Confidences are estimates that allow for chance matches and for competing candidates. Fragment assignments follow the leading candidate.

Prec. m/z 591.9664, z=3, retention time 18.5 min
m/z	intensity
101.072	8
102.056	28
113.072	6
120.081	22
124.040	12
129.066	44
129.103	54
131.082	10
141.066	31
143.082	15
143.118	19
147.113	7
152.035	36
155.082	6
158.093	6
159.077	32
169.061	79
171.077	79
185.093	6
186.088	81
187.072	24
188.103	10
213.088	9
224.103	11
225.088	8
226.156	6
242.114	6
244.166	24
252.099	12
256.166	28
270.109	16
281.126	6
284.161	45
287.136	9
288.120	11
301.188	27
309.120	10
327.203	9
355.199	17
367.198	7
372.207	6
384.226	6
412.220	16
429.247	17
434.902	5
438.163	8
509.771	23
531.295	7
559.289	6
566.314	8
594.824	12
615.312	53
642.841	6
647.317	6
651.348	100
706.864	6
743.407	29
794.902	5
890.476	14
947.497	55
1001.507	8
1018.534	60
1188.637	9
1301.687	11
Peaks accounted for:
m/z 147.113: y(1) +K
m/z 244.166: y(2) +P
m/z 301.188: y(3) +G
m/z 429.247: y(4) +Q
m/z 615.312: y(6) +GE
m/z 743.407: y(7) +K
m/z 372.207: y(7)(2+)
m/z 890.476: y(8) +F
m/z 947.497: y(9) +G
m/z 1018.534: y(10) +A
m/z 509.771: y(10)(2+)
m/z 566.314: y(11)(2+) +I
m/z 1188.637: y(12) +G
m/z 594.824: y(12)(2+)
m/z 1301.687: y(13) +P[+15.9949]
m/z 651.348: y(13)(2+)
m/z 794.902: y(16)(2+) +TGE
m/z 186.088: b(2) +GQ
m/z 287.136: b(3) +T
m/z 129.103: y(1)-H2O
m/z 226.156: y(2)-H2O
m/z 284.161: y(3)-NH3
m/z 412.220: y(4)-NH3
m/z 1001.507: y(10)-NH3
m/z 706.864: y(14)-H2O(2+)
m/z 169.061: b(2)-NH3
m/z 270.109: b(3)-NH3
m/z 158.093: a(2)
m/z 129.066: AG internal
m/z 131.082: TG-CO internal
m/z 141.066: TG-H2O internal
m/z 143.082: P[+15.9949]G-CO internal
m/z 155.082: GP internal
m/z 159.077: TG internal
m/z 171.077: P[+15.9949]G internal
m/z 187.072: GE internal
m/z 288.120: TGE internal
m/z 355.199: P[+15.9949]GIA internal
m/z 559.289: P[+15.9949]GIAGF internal
m/z 101.072: imm(Q)
m/z 102.056: imm(E)
m/z 120.081: imm(F)
First choice: GQTGEP[+15.9949]GIAGFKGEQGPK
Match confidence: 90%
Elemental formula: C76H120N22O27
Precursor error: +4.5 ppm
Matched intensity: 83%
Cleavages seen: 14 of 17
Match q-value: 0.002
Precursor neutral mass: 1772.877 Da
Stretches of unproven order: G1-Q2, G4-E5, G13-E14

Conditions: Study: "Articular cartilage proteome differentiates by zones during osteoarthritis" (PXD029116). Sampled organism(s): Homo sapiens. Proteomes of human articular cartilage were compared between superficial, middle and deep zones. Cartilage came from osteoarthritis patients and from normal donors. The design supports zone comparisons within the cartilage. Cleavage enzyme: trypsin. The mass spectrometer was Q Exactive.